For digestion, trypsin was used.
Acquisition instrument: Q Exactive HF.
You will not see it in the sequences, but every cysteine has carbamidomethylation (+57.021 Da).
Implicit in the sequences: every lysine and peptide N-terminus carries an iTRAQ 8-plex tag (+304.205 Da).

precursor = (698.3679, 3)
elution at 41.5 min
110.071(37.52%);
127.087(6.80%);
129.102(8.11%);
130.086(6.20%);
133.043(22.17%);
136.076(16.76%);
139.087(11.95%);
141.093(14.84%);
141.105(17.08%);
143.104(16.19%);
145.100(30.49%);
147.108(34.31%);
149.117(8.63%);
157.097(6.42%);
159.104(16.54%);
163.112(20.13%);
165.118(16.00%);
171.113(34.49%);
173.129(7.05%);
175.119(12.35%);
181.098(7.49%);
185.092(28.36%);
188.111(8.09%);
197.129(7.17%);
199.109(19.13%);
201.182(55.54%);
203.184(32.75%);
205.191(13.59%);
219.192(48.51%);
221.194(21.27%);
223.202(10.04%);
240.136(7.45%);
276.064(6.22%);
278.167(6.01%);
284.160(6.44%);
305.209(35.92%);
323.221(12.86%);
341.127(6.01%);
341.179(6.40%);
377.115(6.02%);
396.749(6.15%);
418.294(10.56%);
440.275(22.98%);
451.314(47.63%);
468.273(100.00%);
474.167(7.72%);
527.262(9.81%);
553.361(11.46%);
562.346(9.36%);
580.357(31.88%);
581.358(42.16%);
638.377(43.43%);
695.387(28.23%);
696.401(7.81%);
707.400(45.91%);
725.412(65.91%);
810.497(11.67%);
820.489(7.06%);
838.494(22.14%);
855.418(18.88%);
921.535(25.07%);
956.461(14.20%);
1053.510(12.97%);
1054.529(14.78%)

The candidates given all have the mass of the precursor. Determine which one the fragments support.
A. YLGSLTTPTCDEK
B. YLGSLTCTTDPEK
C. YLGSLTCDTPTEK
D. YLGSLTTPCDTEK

A

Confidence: firm, 99%
Peak annotations:
b1: 468.27
b4: 725.41
y1: 451.31
b4-H2O: 707.40
b3: 638.38
b2: 581.36
whole tag: 305.21
internal LG: 171.11
y2: 580.36
y3: 695.39
b6-H2O: 921.54
a1: 440.28
C(cam) immonium: 133.04
b5: 838.49
internal TP: 199.11
y4: 855.42
Y immonium: 136.08
y5: 956.46
y6: 1053.51
a5: 810.50
a2: 553.36
y6++: 527.26
y2-H2O: 562.35
internal PTCD: 474.17
internal TP-H2O: 181.10
b5-H2O: 820.49
internal CD: 276.06